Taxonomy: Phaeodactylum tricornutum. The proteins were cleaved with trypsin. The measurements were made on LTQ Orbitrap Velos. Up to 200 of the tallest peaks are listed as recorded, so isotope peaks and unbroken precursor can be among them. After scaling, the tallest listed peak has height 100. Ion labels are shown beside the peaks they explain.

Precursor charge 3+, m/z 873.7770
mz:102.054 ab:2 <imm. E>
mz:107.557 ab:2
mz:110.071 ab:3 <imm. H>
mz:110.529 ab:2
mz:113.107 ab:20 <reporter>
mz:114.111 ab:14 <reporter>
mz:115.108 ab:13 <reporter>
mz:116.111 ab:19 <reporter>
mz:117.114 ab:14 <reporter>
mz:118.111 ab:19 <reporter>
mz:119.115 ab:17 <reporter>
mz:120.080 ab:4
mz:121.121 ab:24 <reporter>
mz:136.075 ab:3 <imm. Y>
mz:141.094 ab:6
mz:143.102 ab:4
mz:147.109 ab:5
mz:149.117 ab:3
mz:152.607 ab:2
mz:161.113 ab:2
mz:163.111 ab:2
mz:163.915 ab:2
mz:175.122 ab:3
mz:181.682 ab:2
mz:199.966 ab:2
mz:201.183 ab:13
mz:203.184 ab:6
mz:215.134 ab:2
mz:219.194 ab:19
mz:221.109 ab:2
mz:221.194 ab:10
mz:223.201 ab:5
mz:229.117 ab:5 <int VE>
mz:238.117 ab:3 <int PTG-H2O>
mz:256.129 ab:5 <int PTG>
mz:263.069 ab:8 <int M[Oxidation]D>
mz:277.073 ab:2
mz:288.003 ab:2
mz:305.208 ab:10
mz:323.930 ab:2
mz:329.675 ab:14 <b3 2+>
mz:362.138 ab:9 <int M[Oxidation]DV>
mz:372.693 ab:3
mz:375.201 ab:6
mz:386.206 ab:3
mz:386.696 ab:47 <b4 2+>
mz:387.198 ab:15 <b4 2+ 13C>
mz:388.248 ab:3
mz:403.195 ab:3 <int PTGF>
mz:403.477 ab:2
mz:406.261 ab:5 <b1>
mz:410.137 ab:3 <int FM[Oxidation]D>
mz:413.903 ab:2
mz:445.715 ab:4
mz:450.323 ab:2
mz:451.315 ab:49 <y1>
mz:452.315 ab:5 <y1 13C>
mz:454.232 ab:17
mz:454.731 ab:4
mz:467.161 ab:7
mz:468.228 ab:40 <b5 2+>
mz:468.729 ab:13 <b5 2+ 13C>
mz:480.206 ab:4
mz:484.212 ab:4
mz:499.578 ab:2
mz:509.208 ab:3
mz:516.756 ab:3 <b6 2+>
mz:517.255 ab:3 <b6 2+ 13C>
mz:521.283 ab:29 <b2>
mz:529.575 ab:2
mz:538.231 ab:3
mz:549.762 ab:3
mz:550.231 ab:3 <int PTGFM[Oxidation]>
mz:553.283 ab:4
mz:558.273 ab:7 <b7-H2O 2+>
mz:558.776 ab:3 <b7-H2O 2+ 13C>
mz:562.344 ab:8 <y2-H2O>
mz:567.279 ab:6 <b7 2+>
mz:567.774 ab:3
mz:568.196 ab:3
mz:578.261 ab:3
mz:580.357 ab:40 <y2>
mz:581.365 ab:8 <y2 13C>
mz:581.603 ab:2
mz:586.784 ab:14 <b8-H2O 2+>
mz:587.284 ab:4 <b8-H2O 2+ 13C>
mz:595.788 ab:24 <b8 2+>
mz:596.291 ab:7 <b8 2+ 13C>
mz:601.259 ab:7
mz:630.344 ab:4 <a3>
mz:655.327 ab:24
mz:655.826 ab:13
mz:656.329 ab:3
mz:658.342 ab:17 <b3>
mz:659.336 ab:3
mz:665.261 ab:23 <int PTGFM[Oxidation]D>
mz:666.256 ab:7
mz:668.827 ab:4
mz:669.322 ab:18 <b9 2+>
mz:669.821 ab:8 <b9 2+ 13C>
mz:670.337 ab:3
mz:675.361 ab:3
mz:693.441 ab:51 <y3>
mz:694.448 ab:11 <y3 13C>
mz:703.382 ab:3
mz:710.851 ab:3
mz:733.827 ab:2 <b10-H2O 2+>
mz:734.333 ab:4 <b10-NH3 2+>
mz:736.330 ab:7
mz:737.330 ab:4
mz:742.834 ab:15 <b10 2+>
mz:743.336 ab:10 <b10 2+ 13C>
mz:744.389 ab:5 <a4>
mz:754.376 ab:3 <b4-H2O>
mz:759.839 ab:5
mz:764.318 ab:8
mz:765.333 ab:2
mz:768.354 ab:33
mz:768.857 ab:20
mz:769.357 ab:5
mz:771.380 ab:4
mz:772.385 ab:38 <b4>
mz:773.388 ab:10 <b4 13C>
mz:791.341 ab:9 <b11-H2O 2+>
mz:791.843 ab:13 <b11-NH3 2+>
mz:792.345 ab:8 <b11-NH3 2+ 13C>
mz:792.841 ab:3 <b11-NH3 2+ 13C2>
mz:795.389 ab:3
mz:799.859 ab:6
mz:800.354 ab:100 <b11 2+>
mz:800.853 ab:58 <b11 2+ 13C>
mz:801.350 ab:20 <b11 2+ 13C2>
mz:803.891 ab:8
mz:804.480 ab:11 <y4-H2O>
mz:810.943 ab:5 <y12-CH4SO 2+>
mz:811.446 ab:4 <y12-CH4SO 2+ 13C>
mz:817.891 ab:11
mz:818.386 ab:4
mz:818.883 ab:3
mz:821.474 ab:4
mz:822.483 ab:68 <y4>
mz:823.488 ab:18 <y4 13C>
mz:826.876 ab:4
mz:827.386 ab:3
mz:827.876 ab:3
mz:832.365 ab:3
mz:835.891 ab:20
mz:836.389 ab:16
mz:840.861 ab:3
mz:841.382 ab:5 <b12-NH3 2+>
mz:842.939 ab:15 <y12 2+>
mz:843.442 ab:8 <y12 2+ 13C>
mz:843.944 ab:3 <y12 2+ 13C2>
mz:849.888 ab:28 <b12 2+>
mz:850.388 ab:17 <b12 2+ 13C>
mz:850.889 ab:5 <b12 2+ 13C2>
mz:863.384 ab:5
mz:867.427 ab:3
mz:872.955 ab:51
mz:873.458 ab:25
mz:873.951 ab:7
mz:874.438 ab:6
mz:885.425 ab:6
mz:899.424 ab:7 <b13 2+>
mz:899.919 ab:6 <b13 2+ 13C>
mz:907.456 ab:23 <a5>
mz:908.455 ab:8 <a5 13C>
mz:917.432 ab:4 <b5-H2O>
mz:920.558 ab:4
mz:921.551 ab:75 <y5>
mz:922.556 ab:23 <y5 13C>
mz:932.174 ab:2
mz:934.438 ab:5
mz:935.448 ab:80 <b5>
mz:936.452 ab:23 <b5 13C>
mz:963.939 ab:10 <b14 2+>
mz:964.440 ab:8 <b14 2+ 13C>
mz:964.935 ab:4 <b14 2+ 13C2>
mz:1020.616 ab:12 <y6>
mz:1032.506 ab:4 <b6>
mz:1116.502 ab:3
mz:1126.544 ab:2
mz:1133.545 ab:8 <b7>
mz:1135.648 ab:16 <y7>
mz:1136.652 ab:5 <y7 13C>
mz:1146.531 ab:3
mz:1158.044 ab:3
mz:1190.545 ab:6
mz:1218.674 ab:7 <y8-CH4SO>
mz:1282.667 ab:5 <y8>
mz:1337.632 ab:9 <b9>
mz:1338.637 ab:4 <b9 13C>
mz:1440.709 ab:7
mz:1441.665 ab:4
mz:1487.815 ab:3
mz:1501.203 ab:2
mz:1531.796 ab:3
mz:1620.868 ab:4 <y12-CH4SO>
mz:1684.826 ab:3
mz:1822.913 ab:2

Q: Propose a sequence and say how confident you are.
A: [iTRAQ8plex]-TDHNYPTGFM[Oxidation]DVVELEK[iTRAQ8plex]
Certainty: 0.99